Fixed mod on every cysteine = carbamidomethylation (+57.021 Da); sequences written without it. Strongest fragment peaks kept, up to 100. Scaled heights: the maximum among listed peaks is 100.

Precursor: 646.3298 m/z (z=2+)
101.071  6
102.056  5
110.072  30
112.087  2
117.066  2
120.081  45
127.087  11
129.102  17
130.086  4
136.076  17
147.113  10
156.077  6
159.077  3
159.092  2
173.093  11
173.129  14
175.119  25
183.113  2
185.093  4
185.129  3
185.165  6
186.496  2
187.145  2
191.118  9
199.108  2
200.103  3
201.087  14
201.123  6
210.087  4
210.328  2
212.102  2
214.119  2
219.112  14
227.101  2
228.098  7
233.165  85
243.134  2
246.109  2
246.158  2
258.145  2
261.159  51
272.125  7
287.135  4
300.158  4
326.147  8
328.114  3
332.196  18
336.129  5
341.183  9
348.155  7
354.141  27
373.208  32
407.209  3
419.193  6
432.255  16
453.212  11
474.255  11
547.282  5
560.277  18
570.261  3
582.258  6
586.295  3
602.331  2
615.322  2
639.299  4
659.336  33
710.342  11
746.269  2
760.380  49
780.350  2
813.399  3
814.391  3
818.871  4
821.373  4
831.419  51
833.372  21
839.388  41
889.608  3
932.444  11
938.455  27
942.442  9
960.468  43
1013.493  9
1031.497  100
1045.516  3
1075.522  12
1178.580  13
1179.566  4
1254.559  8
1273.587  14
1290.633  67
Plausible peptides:
1. IFAEATGQTPEK: confident
Monoisotopic mass: 1290.6456 Da; Intensity explained: 55%; Bond coverage: 8 of 11; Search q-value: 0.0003; Protein: ATP-dependent Clp protease proteolytic subunit 2 (clpP2, Q9HYR9); Location: 153-164; Species: Pseudomonas aeruginosa
Marked peaks: {"1031.497": "y10+", "233.165": "a2+", "831.419": "y8+", "261.159": "b2+", "760.380": "y7+", "120.081": "imm. F", "960.468": "y9+", "659.336": "y6+", "373.208": "y3+", "332.196": "b3+", "129.102": "y1-H2O+", "219.112": "FA internal", "201.087": "AE internal", "173.093": "AT internal", "474.255": "y4+", "147.113": "y1+", "1013.493": "y10-H2O+", "942.442": "y9-H2O+", "191.118": "FA-CO internal", "272.125": "AEA internal", "348.155": "FAE internal", "419.193": "FAEA internal", "101.071": "imm. Q", "102.056": "imm. E", "287.135": "TGQ internal", "130.086": "y1-NH3+", "407.209": "y8-H2O++", "814.391": "y8-NH3+", "159.077": "TG internal", "258.145": "y2-H2O+", "199.108": "TP internal", "227.101": "PE internal"}

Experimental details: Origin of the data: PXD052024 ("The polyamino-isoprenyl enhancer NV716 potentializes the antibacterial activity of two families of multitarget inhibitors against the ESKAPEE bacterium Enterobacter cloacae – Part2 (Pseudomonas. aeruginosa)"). Organism of origin: Pseudomonas aeruginosa BWHPSA046. Experimental condition: strain: PAO1; material: total cell lysate; extract: streptavidin enrichment of desthiobiotin-clicked proteins. Peptides were generated by digestion with trypsin. Analysis was carried out on Q Exactive Plus. The peak lists were processed by MaxQuant, which moves fragments of known charge to their 1+ m/z.